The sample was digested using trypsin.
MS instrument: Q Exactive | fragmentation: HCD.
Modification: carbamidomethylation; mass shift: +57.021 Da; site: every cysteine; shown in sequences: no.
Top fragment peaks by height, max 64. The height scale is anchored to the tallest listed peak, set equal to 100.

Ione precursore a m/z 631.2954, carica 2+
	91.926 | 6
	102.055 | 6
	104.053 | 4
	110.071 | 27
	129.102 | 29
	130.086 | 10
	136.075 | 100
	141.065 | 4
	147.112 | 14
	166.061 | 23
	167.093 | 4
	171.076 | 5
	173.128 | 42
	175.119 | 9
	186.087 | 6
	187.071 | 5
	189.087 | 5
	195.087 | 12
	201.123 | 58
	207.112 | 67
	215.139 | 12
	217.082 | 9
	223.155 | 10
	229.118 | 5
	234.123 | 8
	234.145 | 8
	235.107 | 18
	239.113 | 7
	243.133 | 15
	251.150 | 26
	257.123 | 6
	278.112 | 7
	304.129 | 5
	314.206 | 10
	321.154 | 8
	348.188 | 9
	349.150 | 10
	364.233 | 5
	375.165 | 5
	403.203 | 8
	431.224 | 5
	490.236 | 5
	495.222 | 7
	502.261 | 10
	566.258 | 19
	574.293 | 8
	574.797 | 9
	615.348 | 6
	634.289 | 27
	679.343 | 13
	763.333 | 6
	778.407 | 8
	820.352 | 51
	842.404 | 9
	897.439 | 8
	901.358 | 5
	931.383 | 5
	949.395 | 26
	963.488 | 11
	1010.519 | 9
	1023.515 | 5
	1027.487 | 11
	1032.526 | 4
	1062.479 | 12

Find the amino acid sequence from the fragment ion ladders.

The neutral mass of the precursor (m/z 631.2954, 2+) is 1260.576 Da.

Series: y; read from: C-terminus; start: water plus a proton (19.018):
y1 147.112: +128.094 = K
y2 234.145: +87.033 = S
y3 348.188: +114.043 = N
y4 495.222: +147.034 = M(+15.99)
y5 566.258: +71.036 = A
y6 679.343: +113.085 = L/I
y7 842.404: +163.061 = Y
y? 1027.487: +185.083 = perhaps A + N, or G + Q (order unknown)
Final y -> MH+: 234.10 = perhaps A + Y, or F + S, or H + P (order unknown)

Start at 1.007 (a proton) and follow the b series from the N-terminus:
b2 235.107: +234.100 = perhaps A + Y, or F + S, or H + P (order unknown)
b? 349.150: +114.043 = a mass that would fit N, or G + G

Between the cleavages of b 349.150 and y 842.404, by the precursor mass: 71.04 = A

From these steps alone: (234.100 Da)(114.043 Da)AYLAM(+15.99)NSK. L is written for L/I.

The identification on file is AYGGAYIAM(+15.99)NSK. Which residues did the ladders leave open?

234.100 = AY (calculated 234.100)
114.043 = GG (calculated 114.043)
The peptide's calculated mass is 1260.581 Da.

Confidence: very strong, 99%
Assigned peaks:
mz,ion
147.112,y(1)
234.145,y(2)
348.188,y(3)
495.222,y(4)
566.258,y(5)
679.343,y(6)
842.404,y(7)
1027.487,y(10)
235.107,b(2)
349.150,b(4)
129.102,y(1)-H2O
130.086,y(1)-NH3
431.224,y(4)-CH4SO
502.261,y(5)-CH4SO
615.348,y(6)-CH4SO
778.407,y(7)-CH4SO
963.488,y(10)-CH4SO
207.112,a(2)
321.154,a(4)
186.087,internal-GGA
278.112,internal-YGG
104.053,immonium M
136.075,immonium Y